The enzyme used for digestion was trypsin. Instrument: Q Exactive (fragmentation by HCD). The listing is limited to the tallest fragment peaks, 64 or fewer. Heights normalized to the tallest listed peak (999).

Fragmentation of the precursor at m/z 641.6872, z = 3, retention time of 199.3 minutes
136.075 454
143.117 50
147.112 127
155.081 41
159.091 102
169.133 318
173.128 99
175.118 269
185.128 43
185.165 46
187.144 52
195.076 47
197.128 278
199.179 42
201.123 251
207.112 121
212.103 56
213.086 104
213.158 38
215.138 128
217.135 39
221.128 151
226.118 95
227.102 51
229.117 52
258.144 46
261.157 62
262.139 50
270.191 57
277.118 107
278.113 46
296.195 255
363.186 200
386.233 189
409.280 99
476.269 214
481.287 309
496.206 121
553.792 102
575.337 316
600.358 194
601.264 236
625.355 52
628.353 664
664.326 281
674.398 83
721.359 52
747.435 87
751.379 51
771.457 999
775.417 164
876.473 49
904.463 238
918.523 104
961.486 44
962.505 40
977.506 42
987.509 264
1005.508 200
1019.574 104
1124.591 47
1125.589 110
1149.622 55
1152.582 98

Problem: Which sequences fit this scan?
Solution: RLPNFFETFPVVLTDK [99%]

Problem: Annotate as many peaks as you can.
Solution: 147.112 -> y1, 169.133 -> internal PV-CO, 175.118 -> b3-H2O^2, 185.165 -> internal VL-CO, 187.144 -> internal LT-CO, 197.128 -> internal PV, 212.103 -> internal PN, 213.158 -> internal VL, 215.138 -> internal LT, 262.139 -> y2, 270.191 -> b2, 277.118 -> internal FE, 296.195 -> internal PVV, 363.186 -> y3, 386.233 -> y7^2, 409.280 -> internal PVVL, 476.269 -> y4, 481.287 -> b4, 575.337 -> y5, 600.358 -> a5, 625.355 -> internal PVVLTD, 628.353 -> b5, 674.398 -> y6, 771.457 -> y7, 775.417 -> b6, 876.473 -> a7, 904.463 -> b7, 918.523 -> y8, 987.509 -> b8-H2O, 1005.508 -> b8, 1019.574 -> y9, 1152.582 -> b9

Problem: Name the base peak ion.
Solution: m/z 771.457 = y7; the last 7 residues (PVVLTDK), charge 1+.

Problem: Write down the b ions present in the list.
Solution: b2, b4, b5, b6, b7, b8 and b9.

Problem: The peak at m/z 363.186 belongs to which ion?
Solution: The peak at m/z 363.186 is the ion y3, which here means the last 3 residues (TDK), charge 1+.

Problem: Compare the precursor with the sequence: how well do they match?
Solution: The m/z calculates to 641.6840, so the error is +5.0 ppm.